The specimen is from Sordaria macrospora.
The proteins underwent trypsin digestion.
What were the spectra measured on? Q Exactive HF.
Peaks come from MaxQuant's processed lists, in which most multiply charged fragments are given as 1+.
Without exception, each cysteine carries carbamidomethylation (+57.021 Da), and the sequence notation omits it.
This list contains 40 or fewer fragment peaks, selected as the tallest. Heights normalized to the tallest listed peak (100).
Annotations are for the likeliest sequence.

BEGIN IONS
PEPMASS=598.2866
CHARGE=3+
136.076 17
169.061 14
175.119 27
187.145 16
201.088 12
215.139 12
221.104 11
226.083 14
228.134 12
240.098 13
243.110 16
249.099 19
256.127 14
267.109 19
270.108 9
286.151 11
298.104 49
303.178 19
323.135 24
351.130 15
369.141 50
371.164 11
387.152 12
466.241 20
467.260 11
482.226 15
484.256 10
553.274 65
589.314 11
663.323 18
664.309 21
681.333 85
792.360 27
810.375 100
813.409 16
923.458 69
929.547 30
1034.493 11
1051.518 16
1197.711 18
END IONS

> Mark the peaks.
  175.119 y1 +R
  303.178 y2 +Q
  466.241 y3 +Y
  553.274 y4 +S
  681.333 y5 +Q
  810.375 y6 +E
  923.458 y7 +L
  1051.518 y8 +Q
  387.152 b4
  286.151 y2-NH3
  663.323 y5-H2O
  664.309 y5-NH3
  792.360 y6-H2O
  1034.493 y8-NH3
  169.061 b2-H2O
  298.104 b3-H2O
  369.141 b4-H2O
  482.226 b5-H2O
  201.088 internal EA
  228.134 internal LN
  243.110 internal NQ
  484.256 internal LNQQ
  136.076 imm. Y

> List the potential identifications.
EGEALNQQLEQSYQR - 0.99